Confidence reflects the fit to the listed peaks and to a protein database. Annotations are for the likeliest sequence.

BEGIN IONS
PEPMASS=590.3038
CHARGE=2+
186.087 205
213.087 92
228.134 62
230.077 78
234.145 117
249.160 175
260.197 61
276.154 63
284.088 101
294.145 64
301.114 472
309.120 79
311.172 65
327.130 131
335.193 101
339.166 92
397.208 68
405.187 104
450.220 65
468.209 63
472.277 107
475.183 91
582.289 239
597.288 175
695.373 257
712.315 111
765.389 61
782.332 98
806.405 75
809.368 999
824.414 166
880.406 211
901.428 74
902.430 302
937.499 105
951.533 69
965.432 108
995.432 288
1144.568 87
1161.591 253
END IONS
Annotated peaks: 234.145 -> y2 +SK, 397.208 -> y3 +Y, 582.289 -> y5 +GQ, 695.373 -> y6 +I, 824.414 -> y7 +E, 937.499 -> y8 +L, 806.405 -> y7-H2O, 339.166 -> b3-NH3, 468.209 -> b4-NH3, 765.389 -> b7-H2O
Candidate: QNLEIGQYSK
Match confidence: 99%
Calculated monoisotopic mass: 1178.5932 Da
Explained intensity: 20%
Bonds covered: 6 of 9
Organism: Saccharomyces cerevisiae
Observed mass: 1178.593 Da
Order not fixed by the main ion series: Q1-N2, G6-Q7, S9-K10

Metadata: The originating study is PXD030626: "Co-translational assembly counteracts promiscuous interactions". Organism(s): Saccharomyces cerevisiae. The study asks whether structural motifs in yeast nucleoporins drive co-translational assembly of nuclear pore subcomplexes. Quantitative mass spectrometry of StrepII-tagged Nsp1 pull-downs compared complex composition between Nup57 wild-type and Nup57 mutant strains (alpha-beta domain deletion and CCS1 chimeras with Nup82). Sample details: material: affinity pull-down eluate. Proteins were proteolysed with trypsin. Acquisition was done on Orbitrap Fusion Lumos. Fragment peaks have been charge-reduced to 1+ wherever their charge could be determined.